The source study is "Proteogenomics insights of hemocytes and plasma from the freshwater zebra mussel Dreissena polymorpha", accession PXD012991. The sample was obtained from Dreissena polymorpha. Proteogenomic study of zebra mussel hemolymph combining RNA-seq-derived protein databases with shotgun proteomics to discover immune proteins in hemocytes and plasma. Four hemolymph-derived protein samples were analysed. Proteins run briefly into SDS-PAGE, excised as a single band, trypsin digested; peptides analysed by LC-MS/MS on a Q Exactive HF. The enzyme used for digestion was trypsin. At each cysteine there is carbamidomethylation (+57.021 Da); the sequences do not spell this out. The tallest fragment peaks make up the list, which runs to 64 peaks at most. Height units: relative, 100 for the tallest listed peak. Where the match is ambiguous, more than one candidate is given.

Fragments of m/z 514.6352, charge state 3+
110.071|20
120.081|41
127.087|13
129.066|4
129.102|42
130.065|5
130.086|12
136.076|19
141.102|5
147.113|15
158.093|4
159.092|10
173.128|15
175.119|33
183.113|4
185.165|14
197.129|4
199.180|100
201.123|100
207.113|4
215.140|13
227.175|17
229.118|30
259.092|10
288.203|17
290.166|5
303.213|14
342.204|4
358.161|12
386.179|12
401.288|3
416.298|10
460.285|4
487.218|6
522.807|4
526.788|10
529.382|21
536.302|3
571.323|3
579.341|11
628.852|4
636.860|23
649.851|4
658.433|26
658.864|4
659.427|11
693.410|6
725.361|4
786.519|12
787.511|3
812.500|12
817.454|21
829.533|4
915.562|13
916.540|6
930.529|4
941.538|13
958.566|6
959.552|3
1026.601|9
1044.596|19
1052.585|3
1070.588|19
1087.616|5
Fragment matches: no assignments
Assignment: not identified
Precursor neutral mass: 1540.884 Da